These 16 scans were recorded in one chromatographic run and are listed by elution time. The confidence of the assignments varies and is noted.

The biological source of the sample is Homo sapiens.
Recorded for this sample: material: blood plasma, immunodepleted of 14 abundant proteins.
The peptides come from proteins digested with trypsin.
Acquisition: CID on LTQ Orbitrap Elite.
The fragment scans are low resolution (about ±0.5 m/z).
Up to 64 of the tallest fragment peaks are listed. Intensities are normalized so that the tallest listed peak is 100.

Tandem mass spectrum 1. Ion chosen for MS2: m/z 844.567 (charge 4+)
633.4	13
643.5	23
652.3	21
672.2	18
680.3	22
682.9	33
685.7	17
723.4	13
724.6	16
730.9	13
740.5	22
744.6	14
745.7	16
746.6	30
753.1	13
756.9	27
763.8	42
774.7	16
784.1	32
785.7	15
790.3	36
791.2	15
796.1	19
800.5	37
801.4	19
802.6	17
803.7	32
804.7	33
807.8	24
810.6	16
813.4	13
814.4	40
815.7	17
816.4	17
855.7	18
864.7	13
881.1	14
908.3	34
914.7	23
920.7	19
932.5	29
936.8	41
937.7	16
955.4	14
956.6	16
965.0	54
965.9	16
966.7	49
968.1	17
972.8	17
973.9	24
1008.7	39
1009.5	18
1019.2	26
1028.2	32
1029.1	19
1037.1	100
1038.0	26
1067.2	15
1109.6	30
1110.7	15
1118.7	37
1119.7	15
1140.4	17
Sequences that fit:
* TGSSQSSC(cam)C(cam)GQYGSGGSQSC(cam)SN(deam)GQHEYGSC(cam)GR [75%]
* TGSSQSSC(cam)C(cam)GQYGSGGSQSC(cam)SNGQ(deam)HEYGSC(cam)GR [5%]
* another sequence or form [20%]
Peak annotations, assuming the first: 1037.1 y20++ | 965.0 y18++ | 936.8 y17++ | 1008.7 y19++ | 1118.7 y21++ | 800.5 y14++ | 908.3 y16++ | 932.5 b19++ | 1140.4 b11 | 955.4 b9

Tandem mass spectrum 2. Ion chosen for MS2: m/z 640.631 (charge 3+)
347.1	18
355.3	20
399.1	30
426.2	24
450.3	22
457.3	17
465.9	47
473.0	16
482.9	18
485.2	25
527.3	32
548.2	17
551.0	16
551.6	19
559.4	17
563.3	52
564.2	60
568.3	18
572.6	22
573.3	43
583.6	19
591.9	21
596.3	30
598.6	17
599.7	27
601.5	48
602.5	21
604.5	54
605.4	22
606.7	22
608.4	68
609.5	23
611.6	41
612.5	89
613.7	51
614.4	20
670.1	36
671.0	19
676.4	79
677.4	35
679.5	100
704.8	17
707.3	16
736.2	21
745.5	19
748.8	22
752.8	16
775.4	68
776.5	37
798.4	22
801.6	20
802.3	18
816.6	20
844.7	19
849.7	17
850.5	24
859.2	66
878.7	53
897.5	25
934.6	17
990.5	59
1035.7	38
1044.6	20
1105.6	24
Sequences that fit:
* KC(cam)HTC(cam)QN(deam)GGTVILMDGK [98%]
Peak annotations: 679.5 b12++ | 676.4 y6 | 775.4 y7 | 859.2 b15++ | 990.5 y10 | 563.3 y5 | 465.9 b7++ | 573.3 b10++ | 776.5 y7 M+1 | 677.4 y6 M+1 | 527.3 b4 | 1105.6 y11 | 426.2 b3 | 450.3 y4 | 736.2 b13++ | 801.6 b14++ | 816.6 y15++

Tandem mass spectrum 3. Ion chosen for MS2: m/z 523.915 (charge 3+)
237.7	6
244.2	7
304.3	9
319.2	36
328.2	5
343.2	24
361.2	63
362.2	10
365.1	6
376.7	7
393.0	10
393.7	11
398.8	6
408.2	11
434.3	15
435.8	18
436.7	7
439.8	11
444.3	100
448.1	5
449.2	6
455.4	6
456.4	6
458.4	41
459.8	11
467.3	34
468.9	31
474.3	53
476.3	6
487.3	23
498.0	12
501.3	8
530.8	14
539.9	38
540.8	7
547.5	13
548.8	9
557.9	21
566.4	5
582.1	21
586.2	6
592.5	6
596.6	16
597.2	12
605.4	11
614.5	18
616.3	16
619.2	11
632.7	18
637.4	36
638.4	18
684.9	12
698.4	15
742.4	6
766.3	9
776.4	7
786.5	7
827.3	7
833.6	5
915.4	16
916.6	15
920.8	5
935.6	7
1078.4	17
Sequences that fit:
* RQSEDST(-h2o)FYLGER [50%]
* RQSEDS(-h2o)TFYLGER [30%]
* RQSED(-h2o)STFYLGER [5%]
Peak annotations, assuming the first: 361.2 y3 | 474.3 y4 | 458.4 b8-H2O++ | 539.9 b9-H2O++ | 319.2 y5++ | 637.4 y5 | 467.3 b8++ | 468.9 y8-H2O++ | 343.2 y3-H2O or b6-H2O++ | 638.4 y5 M+1 | 596.6 b10-H2O++ | 616.3 b5 | 915.4 b8-H2O | 698.4 b12++ or y12-H2O++ | 434.3 y7++ | 605.4 b10++ | 393.7 b7++ | 362.2 y3 M+1 | 393.0 y6++ | 304.3 y2 | 548.8 b9++ | 501.3 b4 | 786.5 b7 | 237.7 y4++

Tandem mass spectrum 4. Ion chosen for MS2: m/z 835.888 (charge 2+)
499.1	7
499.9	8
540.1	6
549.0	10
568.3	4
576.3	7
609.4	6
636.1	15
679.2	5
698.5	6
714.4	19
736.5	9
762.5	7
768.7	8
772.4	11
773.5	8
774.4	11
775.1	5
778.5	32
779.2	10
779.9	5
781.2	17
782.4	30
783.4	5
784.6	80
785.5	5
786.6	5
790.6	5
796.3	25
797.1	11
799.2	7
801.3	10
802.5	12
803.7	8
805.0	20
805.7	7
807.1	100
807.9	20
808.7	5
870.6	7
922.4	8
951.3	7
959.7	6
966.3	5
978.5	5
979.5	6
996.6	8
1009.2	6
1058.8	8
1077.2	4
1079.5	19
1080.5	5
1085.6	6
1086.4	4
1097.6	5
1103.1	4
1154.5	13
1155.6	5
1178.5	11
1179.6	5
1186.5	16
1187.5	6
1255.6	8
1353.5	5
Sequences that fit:
* (fo)-AASGTTGTYQEWKDK [35%]
* another sequence or form [65%]
Peak annotations: 1079.5 y8-H2O | 1154.5 y9 | 1255.6 y10 | 996.6 y7 | 576.3 y4 | 499.1 b6-H2O | 979.5 y7-NH3 | 978.5 y7-H2O | 1097.6 y8 | 966.3 b10 | 1155.6 y9 M+1

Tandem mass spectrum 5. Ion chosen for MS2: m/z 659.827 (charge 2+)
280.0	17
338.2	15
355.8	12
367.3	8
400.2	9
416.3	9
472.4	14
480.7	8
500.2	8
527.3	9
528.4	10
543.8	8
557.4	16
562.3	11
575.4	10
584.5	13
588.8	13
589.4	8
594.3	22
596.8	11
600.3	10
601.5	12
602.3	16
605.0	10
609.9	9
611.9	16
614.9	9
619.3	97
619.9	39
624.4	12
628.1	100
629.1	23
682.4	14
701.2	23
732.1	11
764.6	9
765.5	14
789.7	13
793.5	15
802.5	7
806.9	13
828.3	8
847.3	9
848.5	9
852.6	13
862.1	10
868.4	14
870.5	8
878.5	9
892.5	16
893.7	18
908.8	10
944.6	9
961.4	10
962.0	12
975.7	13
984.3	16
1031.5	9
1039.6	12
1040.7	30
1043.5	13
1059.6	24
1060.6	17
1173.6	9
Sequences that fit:
* (fo)-NHM(ox)QYEIVIK [35%]
* another sequence or form [65%]
Peak annotations: 1059.6 b8 | 701.2 b5-NH3 | 280.0 b2 | 1060.6 b8 M+1 | 892.5 y7 | 472.4 y4 | 588.8 y9++ | 601.5 y5 | 1039.6 y8 | 764.6 y6 | 847.3 b6 | 480.7 b7++

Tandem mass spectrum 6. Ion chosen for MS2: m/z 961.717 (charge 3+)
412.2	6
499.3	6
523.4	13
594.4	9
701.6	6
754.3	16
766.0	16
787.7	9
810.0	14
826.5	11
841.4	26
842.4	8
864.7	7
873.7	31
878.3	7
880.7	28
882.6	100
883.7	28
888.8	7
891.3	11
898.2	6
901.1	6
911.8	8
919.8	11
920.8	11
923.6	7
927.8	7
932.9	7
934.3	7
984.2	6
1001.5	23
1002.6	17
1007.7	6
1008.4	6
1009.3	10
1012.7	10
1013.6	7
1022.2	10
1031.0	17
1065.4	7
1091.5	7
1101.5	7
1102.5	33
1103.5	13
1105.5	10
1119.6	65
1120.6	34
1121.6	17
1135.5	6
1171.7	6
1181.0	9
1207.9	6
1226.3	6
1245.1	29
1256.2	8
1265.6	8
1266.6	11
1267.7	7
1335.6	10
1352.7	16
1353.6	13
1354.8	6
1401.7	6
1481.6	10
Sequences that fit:
* TDGC(cam)Q(deam)HFC(cam)LPGQESYTC(cam)SC(cam)AQGYR [40%]
* TDGC(cam)QHFC(cam)LPGQ(deam)ESYTC(cam)SC(cam)AQGYR [30%]
* TDGC(cam)QHFC(cam)LPGQESYTC(cam)SC(cam)AQGYR as its M+1 isotope [20%]
Peak annotations, assuming the first: 882.6 y15++ | 1102.5 y9 | 873.7 y15-H2O++ | 1245.1 b21++ | 841.4 y7 | 1001.5 y8 | 1002.6 y8 M+1 | 754.3 y6 | 1352.7 y11 | 810.0 b14++ | 1353.6 y11 M+1 | 523.4 y4 | 891.3 b15++ | 1022.2 b17++ | 1481.6 y12 | 1335.6 y11-NH3 | 594.4 y5 | 1181.0 b20++ | 1265.6 y10 | 842.4 y7 M+1 | 1065.4 b18++

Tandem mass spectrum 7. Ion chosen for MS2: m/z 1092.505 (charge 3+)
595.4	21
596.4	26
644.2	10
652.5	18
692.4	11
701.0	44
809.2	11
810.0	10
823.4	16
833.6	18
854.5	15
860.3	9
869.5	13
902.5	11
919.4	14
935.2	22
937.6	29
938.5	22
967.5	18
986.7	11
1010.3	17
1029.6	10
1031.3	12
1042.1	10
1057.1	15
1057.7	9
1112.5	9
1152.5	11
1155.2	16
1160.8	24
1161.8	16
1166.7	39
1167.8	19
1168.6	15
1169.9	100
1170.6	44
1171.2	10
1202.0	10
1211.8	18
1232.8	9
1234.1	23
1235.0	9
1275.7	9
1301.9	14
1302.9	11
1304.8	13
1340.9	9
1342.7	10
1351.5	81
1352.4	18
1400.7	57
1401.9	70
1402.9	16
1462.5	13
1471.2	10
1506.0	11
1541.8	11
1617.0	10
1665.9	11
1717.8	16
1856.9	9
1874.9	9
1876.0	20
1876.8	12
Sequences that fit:
* WSAETPHKPQ(deam)FTFTSEPHAQLEENFC(cam)R [90%]
Peak annotations: 1169.9 y19++ | 1351.5 y22++ | 1401.9 y23++ | 1400.7 y11 | 701.0 y11++ | 1166.7 y9 | 937.6 b8 | 596.4 y4 | 1234.1 y20++ | 935.2 y23+++ | 1876.0 b16 | 1167.8 y9 M+1 | 1211.8 b21++ | 967.5 y7 | 823.4 y20+++ | 1717.8 y14 | 1155.2 b20++ | 854.5 y6 | 1057.1 y17++ | 809.2 y13++ | 1471.2 b25++ | 1340.9 b23++

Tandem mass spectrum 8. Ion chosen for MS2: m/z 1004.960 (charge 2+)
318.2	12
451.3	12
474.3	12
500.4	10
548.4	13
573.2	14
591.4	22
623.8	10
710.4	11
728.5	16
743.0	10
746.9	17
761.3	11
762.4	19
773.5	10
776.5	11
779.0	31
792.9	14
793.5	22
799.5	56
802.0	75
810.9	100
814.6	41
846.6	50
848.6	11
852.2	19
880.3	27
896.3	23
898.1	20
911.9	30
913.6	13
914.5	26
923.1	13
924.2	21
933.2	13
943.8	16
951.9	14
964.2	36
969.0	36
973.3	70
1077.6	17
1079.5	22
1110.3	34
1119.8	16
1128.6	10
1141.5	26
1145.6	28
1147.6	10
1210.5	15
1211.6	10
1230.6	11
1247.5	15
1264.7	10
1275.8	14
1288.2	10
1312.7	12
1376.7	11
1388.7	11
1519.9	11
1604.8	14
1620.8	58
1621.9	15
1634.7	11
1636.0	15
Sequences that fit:
* SVMAPFTM(ox)TIDAHTN(deam)GNGK [75%]
* SVMAPFTM(ox)TIDAHTNGN(deam)GK [20%]
Peak annotations, assuming the first: 810.9 y15++ | 802.0 y15-H2O++ | 1620.8 y15 | 799.5 y8 | 846.6 y16++ or b16++ | 911.9 y17++ | 914.5 y9 | 591.4 y6 | 762.4 y14++ | 1077.6 b10-H2O | 728.5 y7 | 1210.5 b11 | 1621.9 y15 M+1 | 1275.8 y12 | 318.2 y3 or b3 | 1634.7 b15 | 1519.9 b14 | 1376.7 y13 | 1128.6 y11 | 1211.6 b11 M+1

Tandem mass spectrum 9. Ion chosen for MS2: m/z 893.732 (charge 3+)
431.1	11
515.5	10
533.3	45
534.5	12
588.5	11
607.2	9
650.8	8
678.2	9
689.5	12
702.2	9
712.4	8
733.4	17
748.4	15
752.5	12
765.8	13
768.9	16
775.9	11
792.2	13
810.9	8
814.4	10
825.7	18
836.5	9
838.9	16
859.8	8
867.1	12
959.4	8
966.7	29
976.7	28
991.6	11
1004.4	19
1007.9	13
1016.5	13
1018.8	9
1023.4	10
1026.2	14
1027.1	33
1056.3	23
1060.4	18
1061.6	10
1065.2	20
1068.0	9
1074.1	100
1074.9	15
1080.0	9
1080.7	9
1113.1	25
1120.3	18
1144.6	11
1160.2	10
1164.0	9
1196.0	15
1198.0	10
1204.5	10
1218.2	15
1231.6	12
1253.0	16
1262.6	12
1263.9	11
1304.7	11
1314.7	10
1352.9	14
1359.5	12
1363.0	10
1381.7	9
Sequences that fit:
* TTGGKDEEVVQC(cam)LSDGWS(-h2o)SQPTC(cam)R [30%]
* TTGGKDEEVVQC(cam)LSD(-h2o)GWSSQPTC(cam)R [5%]
* another sequence or form [65%]
Peak annotations, assuming the first: 1074.1 b20++ | 533.3 y4 | 966.7 b18++ | 1060.4 y9 or y18++ | 1253.0 b23++ | 838.9 b16++ | 748.4 y6 | 1016.5 b10 | 689.5 b7 | 1262.6 y11 | 1304.7 b12 | 588.5 y10++ | 1144.6 b11

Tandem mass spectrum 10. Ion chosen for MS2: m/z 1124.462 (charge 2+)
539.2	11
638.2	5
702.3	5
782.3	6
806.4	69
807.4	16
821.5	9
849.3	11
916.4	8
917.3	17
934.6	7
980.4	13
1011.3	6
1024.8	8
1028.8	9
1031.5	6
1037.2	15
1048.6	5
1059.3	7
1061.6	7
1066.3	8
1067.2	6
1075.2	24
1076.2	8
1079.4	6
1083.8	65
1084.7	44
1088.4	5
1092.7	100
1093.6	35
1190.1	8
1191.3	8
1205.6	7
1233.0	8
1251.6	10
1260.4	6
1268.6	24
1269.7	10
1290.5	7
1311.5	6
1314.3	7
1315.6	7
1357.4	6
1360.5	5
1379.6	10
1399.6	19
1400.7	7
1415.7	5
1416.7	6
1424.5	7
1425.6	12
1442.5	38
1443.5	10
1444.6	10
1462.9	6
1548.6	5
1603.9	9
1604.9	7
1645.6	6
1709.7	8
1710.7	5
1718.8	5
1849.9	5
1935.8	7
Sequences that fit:
* (fo)-M(ox)HSMNGFMYGNQPGLTMC(cam)K [80%]
* (fo)-MHSM(ox)NGFMYGNQPGLTMC(cam)K [5%]
Peak annotations, assuming the first: 806.4 y7 | 1442.5 b12 | 1268.6 y11 | 1399.6 y12 | 917.3 y8-NH3 | 807.4 y7 M+1 | 1037.2 y18++ | 980.4 b8 | 1425.6 b12-NH3 | 849.3 b7 | 539.2 y4 | 1251.6 y11-NH3 | 1269.7 y11 M+1 | 1443.5 b12 M+1 | 1709.7 b15 | 916.4 y8-H2O | 1424.5 b12-H2O | 934.6 y8 | 1935.8 y17 | 1400.7 y12 M+1 | 1031.5 y9-NH3 | 1048.6 y9 | 702.3 b6 | 1088.4 y10-NH3 | 1710.7 b15 M+1

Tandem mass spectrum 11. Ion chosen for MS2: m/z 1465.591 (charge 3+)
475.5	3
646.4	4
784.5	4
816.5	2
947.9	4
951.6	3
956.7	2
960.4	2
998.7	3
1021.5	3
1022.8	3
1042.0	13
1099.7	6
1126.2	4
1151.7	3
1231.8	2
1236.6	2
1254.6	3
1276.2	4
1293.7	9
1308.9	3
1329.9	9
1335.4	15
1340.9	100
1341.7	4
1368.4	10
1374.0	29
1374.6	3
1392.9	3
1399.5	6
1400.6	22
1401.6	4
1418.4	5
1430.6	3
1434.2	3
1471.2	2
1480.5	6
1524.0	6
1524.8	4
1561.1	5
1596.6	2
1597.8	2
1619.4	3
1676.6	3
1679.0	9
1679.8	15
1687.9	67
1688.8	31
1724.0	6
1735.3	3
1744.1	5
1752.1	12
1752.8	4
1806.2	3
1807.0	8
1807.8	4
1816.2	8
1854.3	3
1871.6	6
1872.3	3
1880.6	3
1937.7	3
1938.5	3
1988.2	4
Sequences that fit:
* LYVPYEQGAPC(cam)ASC(cam)PDNC(cam)DDGLC(cam)TN(deam)GC(cam)KYEDLYSNC(cam)K [80%]
* another sequence or form [20%]
Peak annotations: 1340.9 y34+++ | 1687.9 y28++ | 1374.0 y35+++ | 1042.0 b18++ or y17++ | 1752.1 y30++ | 1679.0 y28-H2O++ or y28-NH3++ | 1293.7 y21++ | 1752.8 y14 | 784.5 y6 | 1806.2 b31++ | 1021.5 b9 | 1596.6 b14 | 1597.8 b14 M+1

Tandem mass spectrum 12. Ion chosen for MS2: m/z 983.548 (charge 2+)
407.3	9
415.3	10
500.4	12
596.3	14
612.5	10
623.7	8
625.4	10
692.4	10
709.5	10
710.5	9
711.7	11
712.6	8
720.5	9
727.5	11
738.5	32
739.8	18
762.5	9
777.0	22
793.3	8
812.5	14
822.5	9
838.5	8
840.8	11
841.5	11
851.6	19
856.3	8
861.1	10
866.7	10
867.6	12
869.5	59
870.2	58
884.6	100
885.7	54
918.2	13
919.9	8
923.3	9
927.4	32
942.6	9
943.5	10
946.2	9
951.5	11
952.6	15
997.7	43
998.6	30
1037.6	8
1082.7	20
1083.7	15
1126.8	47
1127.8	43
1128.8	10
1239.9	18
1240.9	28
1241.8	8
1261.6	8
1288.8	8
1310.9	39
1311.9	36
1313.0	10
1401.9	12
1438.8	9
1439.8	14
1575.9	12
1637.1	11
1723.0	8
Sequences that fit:
* LNGEIQ(deam)ALELPQKAEALK [55%]
* LN(deam)GEIQALELPQKAEALK [40%]
Peak annotations, assuming the first: 884.6 y8 | 870.2 y16++ | 885.7 y8 M+1 | 1126.8 y10 | 997.7 y9 | 1310.9 y12 | 1311.9 y12 M+1 | 927.4 y17++ | 998.6 y9 M+1 | 777.0 y14++ | 1082.7 b10 | 1239.9 y11 | 1083.7 b10 M+1 | 952.6 b9-NH3 | 1439.8 y13 | 812.5 a8 | 867.6 y8-NH3 | 951.5 b9-H2O | 711.7 y13-H2O++ | 841.5 y15++ | 727.5 b7 | 709.5 b7-H2O | 822.5 b8-H2O | 720.5 y13++

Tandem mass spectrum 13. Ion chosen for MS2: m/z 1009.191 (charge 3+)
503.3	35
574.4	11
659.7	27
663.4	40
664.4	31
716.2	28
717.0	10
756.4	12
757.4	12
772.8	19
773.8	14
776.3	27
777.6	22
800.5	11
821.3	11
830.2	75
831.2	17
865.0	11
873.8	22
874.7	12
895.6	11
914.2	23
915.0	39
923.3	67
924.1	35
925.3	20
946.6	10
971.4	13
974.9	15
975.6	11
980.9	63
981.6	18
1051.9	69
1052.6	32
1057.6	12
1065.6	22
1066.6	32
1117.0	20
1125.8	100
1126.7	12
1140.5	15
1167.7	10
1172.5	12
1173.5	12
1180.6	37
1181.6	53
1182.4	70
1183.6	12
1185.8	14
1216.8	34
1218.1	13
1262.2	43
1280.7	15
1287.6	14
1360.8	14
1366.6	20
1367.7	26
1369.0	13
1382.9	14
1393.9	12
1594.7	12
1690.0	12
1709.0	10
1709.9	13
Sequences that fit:
* RLEKEVGTPHGIILDSVDAAFIC(cam)PGSSR as its M+1 isotope [25%]
* R(cit)LEKEVGTPHGIILDSVDAAFIC(cam)PGSSR [5%]
* another sequence or form [70%]
Peak annotations, assuming the first: 830.2 b15++ | 1051.9 b20++ | 923.3 b17++ or y8 | 980.9 b18++ | 1181.6 b22++ | 663.4 y6 | 1180.6 y11 | 503.3 y5 | 716.2 b13++ | 659.7 b12++ | 776.3 y7 | 914.2 b17-H2O++ | 873.8 b16++ | 1065.6 y10 | 1366.6 y13 | 772.8 b14++ | 1594.7 y15 | 574.4 b10++ | 895.6 b8-H2O

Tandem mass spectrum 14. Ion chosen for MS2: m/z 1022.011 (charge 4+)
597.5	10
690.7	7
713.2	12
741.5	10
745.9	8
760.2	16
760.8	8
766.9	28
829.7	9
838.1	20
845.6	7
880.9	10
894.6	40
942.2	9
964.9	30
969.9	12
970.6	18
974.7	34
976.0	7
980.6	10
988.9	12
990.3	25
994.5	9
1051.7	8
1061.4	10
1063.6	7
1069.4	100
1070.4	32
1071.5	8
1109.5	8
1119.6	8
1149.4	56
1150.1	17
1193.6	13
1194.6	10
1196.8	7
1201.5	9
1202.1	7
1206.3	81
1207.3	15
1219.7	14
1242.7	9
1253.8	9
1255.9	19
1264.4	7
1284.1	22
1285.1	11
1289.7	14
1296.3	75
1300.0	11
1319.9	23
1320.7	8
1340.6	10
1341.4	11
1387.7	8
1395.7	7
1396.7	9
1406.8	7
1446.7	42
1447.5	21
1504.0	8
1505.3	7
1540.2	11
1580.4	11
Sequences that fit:
* KAPDAGGC(cam)LHADPDLGVLC(cam)PTGC(cam)QLQ(deam)EALLQQERPIR [30%]
* KAPDAGGC(cam)LHADPDLGVLC(cam)PTGC(cam)QLQEALLQQ(deam)ERPIR [20%]
* KAPDAGGC(cam)LHADPDLGVLC(cam)PTGC(cam)QLQEALLQ(deam)QERPIR [20%]
* KAPDAGGC(cam)LHADPDLGVLC(cam)PTGC(cam)Q(deam)LQEALLQQERPIR [10%]
* another sequence or form [20%]
Peak annotations, assuming the first: 1069.4 y18++ | 1206.3 y20++ | 1296.3 y35+++ | 1149.4 y19++ | 1446.7 y25++ | 894.6 b18++ | 974.7 b19++ | 766.9 y19+++ | 1319.9 y36+++ | 1284.1 y22++ | 838.1 b17++ | 1255.9 y21++ | 970.6 y16++ | 760.2 b15++ | 1193.6 b12 | 1580.4 b30++ | 1540.2 y27++ | 741.5 y12++ | 597.5 b12++ or b7 | 1340.6 y23++ | 1194.6 b12 M+1 | 942.2 y15++ | 1387.7 b14-H2O

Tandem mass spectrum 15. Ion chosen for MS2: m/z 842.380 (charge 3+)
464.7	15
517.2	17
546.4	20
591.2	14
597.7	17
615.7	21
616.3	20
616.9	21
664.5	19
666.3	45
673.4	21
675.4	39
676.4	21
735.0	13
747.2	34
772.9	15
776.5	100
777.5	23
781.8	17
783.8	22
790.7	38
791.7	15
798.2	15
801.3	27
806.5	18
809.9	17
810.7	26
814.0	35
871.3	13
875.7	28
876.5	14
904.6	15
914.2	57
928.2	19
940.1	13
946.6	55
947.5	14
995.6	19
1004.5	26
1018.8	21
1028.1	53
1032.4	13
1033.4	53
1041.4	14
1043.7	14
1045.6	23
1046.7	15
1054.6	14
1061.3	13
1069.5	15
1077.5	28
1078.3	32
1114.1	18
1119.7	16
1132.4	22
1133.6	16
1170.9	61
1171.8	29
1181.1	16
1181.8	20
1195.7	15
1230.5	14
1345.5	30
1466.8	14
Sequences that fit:
* (fo)-MGIQHAYSENADFSGLTEDNGLK [35%]
* another sequence or form [65%]
Peak annotations: 776.5 y7 | 946.6 y9 | 1033.4 y10 | 666.3 b6 | 675.4 y6 | 790.7 b14++ | 747.2 b13++ | 875.7 b16++ | 1045.6 b9 | 777.5 y7 M+1 | 673.4 b12++ | 676.4 y6 M+1 | 546.4 y5 | 664.5 b12-H2O++ | 809.9 b15-H2O++ | 1181.1 b22-H2O++ | 1046.7 b9 M+1 | 1230.5 b11 | 947.5 y9 M+1 | 591.2 y11++

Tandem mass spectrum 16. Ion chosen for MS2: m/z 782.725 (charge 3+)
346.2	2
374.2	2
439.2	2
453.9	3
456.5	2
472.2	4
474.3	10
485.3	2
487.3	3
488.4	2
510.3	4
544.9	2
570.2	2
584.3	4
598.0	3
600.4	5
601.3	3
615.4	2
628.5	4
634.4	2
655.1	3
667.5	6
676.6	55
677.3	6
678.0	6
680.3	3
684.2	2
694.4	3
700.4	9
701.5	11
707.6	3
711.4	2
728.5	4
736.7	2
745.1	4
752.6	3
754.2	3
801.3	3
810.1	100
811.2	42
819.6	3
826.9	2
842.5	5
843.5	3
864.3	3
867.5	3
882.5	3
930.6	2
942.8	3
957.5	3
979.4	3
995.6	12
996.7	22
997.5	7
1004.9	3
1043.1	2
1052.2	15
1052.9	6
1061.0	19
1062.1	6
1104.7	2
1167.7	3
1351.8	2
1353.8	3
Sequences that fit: unassigned